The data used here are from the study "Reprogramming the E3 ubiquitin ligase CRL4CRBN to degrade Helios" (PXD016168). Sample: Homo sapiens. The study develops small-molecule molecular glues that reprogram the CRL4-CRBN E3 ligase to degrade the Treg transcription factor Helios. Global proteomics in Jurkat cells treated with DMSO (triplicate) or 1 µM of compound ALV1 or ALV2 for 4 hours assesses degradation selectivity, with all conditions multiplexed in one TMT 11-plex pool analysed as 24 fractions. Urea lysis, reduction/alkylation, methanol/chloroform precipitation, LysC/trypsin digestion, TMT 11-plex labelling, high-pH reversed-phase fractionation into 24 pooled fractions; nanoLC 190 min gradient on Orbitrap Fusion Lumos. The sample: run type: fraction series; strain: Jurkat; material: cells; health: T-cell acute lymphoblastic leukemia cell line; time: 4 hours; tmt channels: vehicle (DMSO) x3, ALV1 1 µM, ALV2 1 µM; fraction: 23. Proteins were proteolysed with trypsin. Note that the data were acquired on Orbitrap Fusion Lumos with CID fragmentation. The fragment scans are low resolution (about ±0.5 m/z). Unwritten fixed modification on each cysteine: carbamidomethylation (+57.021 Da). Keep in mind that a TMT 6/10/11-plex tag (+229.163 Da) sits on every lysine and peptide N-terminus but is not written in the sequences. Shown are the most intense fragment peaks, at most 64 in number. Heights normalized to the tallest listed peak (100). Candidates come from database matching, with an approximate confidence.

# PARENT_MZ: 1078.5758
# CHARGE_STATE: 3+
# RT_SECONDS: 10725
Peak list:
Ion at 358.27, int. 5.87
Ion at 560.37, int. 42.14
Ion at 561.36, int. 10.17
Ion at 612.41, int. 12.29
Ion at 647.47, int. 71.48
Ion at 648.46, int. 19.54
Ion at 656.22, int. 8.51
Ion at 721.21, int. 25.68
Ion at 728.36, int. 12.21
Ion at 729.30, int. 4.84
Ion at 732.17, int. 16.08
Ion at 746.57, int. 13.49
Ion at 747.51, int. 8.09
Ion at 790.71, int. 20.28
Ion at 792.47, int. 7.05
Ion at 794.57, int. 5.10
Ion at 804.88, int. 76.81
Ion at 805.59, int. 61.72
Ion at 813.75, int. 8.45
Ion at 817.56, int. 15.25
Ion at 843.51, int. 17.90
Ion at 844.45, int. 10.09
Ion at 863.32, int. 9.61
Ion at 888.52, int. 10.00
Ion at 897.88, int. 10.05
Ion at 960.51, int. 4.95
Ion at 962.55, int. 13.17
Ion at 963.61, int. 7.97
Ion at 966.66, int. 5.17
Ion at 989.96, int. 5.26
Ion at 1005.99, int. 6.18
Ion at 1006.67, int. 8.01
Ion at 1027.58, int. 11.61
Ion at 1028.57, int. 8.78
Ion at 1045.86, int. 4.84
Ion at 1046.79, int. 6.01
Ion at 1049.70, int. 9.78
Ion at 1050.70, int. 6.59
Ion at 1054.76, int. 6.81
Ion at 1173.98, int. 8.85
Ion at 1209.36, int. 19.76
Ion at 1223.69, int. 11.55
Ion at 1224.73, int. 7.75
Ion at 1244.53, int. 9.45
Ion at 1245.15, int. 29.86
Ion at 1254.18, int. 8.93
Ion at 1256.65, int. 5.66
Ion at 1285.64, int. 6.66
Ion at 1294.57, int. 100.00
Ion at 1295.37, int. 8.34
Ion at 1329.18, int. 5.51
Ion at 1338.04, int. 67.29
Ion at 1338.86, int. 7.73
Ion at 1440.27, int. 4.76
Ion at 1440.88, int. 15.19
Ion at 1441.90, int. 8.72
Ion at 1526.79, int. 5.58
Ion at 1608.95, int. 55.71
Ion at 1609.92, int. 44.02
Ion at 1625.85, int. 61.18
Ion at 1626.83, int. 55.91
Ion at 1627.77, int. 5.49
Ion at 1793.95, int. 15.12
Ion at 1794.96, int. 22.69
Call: QPSWDPSPVSS(fo)TVPAPSPLSAAAVSPSK (0.45); or QPSWDPSPVSST(fo)VPAPSPLSAAAVSPSK (0.25); or QPSWDPSPVS(fo)STVPAPSPLSAAAVSPSK (0.20)
Positional isomers that this scan does not fully resolve.
Protein: Reticulon-4 (RTN4, Q9NQC3)
Taxon: Homo sapiens
Observed mass: 3232.706 Da
Annotation, assuming the first:
560.37  y3
561.36  y3 isotope
612.41  b9++
647.47  y4
648.46  y4 isotope
721.21  y13++
728.36  b4
729.30  b4 isotope
746.57  y5
747.51  y5 isotope
804.88  y15++
817.56  y6
843.51  b5
844.45  b5 isotope
888.52  y7
897.88  b15++
962.55  y18++
1005.99  y19++
1027.58  b7
1028.57  b7 isotope
1173.98  b21++
1209.36  b22++
1223.69  b9
1224.73  b9 isotope
1256.65  y11
1294.57  b24++
1338.04  b25++
1440.88  y13
1441.90  y13 isotope
1526.79  b12
1608.95  y15
1609.92  y15 isotope
1625.85  b13
1626.83  b13 isotope
1793.95  b15